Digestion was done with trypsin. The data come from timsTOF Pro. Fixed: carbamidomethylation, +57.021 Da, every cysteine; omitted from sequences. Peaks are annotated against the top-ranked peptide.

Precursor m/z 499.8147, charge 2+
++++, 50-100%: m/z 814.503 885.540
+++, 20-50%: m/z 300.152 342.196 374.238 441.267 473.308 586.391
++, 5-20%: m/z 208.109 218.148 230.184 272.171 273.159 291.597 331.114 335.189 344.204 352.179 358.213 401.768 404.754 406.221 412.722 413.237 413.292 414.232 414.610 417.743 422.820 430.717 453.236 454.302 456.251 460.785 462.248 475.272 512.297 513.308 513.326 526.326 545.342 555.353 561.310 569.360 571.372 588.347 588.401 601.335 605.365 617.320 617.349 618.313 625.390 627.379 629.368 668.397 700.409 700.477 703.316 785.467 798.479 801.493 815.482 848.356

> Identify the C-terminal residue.
Lysine, i.e. K.

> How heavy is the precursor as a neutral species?
(m/z − 1.00728) × 2 = 997.615 Da.

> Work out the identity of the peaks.
374.238: y3 | 473.308: y4 | 586.391: y5 | 814.503: y7 | 885.540: y8 | 300.152: b3 | 413.237: b4 | 526.326: b5 | 625.390: b6 | 569.360: y5-NH3 | 441.267: int. DLLV

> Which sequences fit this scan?
LADLLVINK (confident)

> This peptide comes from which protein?
Putative GTPase CC_2483 (CC_2483, P37895), residues 193 to 201.

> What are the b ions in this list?
b3, b4, b5 and b6.

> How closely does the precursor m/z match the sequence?
The expected m/z is 499.8159, making the error -2.3 ppm.